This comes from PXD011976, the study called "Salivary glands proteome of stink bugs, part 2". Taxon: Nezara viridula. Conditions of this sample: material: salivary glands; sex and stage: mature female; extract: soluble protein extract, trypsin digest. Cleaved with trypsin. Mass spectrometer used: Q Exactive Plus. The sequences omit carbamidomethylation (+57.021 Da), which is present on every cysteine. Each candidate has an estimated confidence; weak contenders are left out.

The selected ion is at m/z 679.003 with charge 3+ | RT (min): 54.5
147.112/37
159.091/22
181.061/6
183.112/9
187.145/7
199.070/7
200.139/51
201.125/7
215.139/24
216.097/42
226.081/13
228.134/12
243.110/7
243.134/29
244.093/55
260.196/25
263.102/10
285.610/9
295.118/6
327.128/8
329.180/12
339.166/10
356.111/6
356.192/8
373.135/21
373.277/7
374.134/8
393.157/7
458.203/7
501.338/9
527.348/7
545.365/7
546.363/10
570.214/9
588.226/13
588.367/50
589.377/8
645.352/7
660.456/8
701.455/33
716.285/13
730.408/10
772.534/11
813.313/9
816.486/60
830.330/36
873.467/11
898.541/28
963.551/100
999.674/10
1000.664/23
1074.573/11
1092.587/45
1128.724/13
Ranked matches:
- NEESQQNLEFDLSQILK	99%
PTMs: none; Formula: C87H139N23O33; Calculated mass: 2033.9906 Da; Explained intensity: 76%; Bond coverage: 14 of 16; Protein's organism: Nezara viridula; Neutral mass: 2033.987 Da
Marked peaks:
mz,ion
147.112,y1
260.196,y2
373.277,y3
187.145,y3++
501.338,y4
588.367,y5
701.455,y6
816.486,y7
963.551,y8
1092.587,y9
244.093,b2
373.135,b3
588.226,b5
716.285,b6
830.330,b7
1074.573,y9-H2O
226.081,b2-H2O
356.111,b3-NH3
570.214,b5-H2O
813.313,b7-NH3
216.097,a2
183.112,int(LS-H2O)
200.139,int(NL-CO)
201.125,int(LS)
215.139,int(LE-CO)
228.134,int(NL)
243.110,int(QN)
243.134,int(LE)
263.102,int(FD)
329.180,int(LSQ)
356.192,int(QNL)